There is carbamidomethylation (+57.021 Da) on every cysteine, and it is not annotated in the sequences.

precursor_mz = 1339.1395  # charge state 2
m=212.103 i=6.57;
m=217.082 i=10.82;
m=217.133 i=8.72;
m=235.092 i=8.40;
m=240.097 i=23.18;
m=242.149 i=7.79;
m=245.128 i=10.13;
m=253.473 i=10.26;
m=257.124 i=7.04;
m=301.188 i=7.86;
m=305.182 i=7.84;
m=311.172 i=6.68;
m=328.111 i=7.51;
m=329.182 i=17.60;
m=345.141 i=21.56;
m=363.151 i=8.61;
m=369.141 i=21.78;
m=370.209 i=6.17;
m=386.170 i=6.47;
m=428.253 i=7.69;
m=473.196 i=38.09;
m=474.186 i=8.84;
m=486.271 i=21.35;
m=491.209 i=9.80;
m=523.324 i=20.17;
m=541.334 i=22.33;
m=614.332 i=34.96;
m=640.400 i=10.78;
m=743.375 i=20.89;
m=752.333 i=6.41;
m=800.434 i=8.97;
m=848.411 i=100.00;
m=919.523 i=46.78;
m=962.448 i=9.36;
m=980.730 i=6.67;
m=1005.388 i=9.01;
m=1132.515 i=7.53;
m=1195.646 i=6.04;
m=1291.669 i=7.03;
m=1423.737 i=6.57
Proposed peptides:
1. GTAVVLVCPMDGMEAIANPFIQQES (probable)
Mass error: +1.8 ppm
Explained intensity: 72%
Cleavages seen: 10 of 24
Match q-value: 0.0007
Species: Nematostella vectensis
Precursor neutral mass: 2676.264 Da
Order not fixed by the main ion series: G1-V4, P9-A17, P19-I21, E24-S25
Fragment annotation:
  212.103 b3-18
  217.082 y2-18
  217.133 int. PF-28
  235.092 y2
  242.149 int. IQ
  245.128 int. PF
  257.124 int. QQ
  301.188 a4
  311.172 b4-18
  329.182 b4
  345.141 y3-18
  363.151 y3
  370.209 int. IQQ
  428.253 b5
  473.196 y4-18
  474.186 y4-17
  486.271 int. PFIQ
  491.209 y4
  523.324 b6-18
  541.334 b6
  614.332 int. PFIQQ
  640.400 b7
  743.375 int. PFIQQE
  800.434 b8
  848.411 y7
  962.448 y8

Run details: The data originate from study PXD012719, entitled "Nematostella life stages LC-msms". Sample origin: Nematostella vectensis. Protease: trypsin. Instrument = Q Exactive. Note that fragments of known charge are reported as if singly charged.